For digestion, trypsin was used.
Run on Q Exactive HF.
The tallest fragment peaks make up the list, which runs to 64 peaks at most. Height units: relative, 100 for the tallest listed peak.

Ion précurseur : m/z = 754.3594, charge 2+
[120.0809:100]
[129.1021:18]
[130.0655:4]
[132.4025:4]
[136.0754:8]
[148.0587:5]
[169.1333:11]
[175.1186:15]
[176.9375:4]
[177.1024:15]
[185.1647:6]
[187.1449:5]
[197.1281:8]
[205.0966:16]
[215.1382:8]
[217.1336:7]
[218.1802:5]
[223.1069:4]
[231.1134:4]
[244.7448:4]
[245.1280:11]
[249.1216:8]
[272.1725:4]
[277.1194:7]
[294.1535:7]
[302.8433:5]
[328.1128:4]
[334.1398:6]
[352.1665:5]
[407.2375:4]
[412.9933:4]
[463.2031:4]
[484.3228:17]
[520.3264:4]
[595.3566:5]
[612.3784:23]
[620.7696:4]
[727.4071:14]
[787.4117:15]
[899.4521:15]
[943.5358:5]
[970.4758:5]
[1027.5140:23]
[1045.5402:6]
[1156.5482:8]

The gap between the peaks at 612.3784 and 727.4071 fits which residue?
The distance between the peaks is 115.0287, which fits the residue mass of aspartate (D), 115.0269.

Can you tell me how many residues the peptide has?
14 residues in total.

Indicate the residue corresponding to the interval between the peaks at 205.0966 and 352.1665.
Here the gap is 147.0699, a match for phenylalanine (F) with its residue mass of 147.0684.

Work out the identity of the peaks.
* 120.08 = immonium F
* 169.13 = internal-PV-CO
* 175.12 = y(1)
* 177.10 = a(2)
* 197.13 = internal-PV
* 205.10 = b(2)
* 249.12 = internal-FE-CO
* 277.12 = internal-FE
* 334.14 = internal-GFE
* 352.17 = b(3)
* 463.20 = b(4)-H2O
* 484.32 = y(4)
* 595.36 = y(5)-NH3
* 612.38 = y(5)
* 727.41 = y(6)
* 899.45 = y(8)
* 1027.51 = y(10)
* 1156.55 = y(11)

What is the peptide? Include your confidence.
{"FGFEGAGDDQPVLR": "almost certain, 99%"}

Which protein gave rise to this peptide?
Cyanovirin-N domain-containing protein (AFUB_095010, B0YDB8, Aspergillus fumigatus), residues 70 to 83.

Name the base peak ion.
m/z 120.0809 = immonium F; the immonium ion of phenylalanine.

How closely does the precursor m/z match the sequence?
-4.0 ppm, based on a calculated m/z of 754.3624.